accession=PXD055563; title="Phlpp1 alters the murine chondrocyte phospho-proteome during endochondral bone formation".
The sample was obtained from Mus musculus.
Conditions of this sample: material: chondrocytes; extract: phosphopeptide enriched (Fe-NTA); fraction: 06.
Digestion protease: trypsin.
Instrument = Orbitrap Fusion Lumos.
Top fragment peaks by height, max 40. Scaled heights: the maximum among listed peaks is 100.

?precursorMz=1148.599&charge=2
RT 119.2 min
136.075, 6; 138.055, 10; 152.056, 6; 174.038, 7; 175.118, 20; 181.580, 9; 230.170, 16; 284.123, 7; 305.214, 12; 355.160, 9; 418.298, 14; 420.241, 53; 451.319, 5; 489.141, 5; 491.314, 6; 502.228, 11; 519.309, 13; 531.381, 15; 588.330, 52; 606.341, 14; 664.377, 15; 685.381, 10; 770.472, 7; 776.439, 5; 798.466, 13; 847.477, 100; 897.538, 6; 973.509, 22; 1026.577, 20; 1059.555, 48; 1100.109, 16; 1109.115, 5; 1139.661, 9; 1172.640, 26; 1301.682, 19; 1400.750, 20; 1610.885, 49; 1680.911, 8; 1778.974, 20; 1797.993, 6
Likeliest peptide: (+304.21)-DVS(+79.97)PIVEIPDAAFIQAAR
P(correct): 99%
Modifications: a TMTpro tag on the N-terminus and phosphorylation on S3; Elemental formula: C94[13C]7H164N23[15N]2O33P; Calculated monoisotopic mass: 2295.1837 Da; Matched intensity: 74%; Bonds covered: 10 of 17; Source protein: Intron Large complex component GCFC2 (Gcfc2, Q8BKT3); Residues: 116-133; Precursor neutral mass: 2295.183 Da; Residues the ladder does not order: P4-I5, P9-D10, A12-A17
Fragment assignments: 847.477 y8 | 420.241 b1 | 588.330 b3-H3PO4 | 1610.885 y15 | 1059.555 y10 | 1172.640 y11 | 1778.974 y17-H3PO4 | 1400.750 y13 | 1026.577 b7-H3PO4 | 175.118 y1 | 1301.682 y12 | 519.309 b2 | 798.466 b5-H3PO4 | 305.214 whole tag | 502.228 internal-PDAAF | 685.381 b4-H3PO4 | 355.160 internal-PDAA | 1139.661 b8-H3PO4 | 284.123 internal-PDA | 897.538 b6-H3PO4 | 491.314 a2 | 776.439 y7